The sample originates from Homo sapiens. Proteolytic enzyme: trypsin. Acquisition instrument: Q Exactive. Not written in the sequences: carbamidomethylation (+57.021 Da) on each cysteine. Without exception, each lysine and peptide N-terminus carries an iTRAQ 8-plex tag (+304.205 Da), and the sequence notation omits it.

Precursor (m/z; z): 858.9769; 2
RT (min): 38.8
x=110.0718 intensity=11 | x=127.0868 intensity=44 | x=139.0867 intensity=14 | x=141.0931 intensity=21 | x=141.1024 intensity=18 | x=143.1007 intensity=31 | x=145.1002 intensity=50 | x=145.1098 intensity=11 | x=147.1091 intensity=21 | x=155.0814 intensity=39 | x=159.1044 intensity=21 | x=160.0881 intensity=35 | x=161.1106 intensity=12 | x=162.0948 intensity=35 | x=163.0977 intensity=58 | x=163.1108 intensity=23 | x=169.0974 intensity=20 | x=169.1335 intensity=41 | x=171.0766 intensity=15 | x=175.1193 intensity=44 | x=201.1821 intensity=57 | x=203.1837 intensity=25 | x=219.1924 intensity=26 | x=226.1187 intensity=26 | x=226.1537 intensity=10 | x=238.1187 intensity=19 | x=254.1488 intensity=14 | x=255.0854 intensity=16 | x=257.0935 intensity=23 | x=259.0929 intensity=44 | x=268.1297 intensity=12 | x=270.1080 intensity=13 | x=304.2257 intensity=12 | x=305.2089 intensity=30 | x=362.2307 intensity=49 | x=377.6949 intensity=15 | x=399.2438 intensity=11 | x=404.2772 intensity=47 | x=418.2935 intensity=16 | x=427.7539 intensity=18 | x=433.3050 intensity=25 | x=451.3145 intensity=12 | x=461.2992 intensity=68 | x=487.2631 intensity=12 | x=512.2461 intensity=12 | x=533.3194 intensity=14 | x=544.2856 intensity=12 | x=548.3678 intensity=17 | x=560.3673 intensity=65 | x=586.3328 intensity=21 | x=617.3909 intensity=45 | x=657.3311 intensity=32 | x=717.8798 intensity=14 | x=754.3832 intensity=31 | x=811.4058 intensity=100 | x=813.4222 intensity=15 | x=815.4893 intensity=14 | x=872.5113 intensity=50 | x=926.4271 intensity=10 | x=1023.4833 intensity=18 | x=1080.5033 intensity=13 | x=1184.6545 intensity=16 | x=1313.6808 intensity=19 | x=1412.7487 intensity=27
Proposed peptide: VESGGGLVQPGGSLR (0.50)
Peak identities:
175.1193  y1
404.2772  b1
533.3194  b2
586.3328  y6
657.3311  y14++
1184.6545  y13
1313.6808  y14
1412.7487  b13-NH3